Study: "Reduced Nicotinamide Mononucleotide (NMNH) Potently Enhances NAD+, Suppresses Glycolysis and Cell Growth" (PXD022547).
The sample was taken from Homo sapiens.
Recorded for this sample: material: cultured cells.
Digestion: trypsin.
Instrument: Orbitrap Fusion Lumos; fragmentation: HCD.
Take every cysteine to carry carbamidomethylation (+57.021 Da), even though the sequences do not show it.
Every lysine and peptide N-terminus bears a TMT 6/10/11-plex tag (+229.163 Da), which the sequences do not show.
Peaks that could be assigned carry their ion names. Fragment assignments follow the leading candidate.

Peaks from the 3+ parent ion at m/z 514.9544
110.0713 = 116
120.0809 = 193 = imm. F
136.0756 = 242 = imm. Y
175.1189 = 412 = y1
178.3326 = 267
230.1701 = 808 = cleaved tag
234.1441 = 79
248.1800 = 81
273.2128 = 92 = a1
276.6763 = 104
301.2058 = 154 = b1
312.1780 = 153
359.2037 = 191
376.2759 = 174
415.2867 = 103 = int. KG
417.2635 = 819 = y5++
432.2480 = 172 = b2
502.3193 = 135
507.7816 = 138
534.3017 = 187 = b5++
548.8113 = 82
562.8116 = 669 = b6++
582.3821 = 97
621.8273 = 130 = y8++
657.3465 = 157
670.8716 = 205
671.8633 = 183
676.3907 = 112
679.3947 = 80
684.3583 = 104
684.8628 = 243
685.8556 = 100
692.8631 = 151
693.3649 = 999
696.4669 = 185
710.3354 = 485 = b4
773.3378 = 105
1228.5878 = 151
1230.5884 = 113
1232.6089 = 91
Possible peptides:
1. AMYDKGPFR [secure]
Mods: only the fixed ones
Calculated mass: 1541.8430 Da
Precursor mass error: -1.1 ppm
Backbone bonds with an ion: 6 of 8
Protein's organism: Homo sapiens
Peptide ends: one end was not made by the enzyme
Order not shown by the fragments: Y3-D4, P7-F8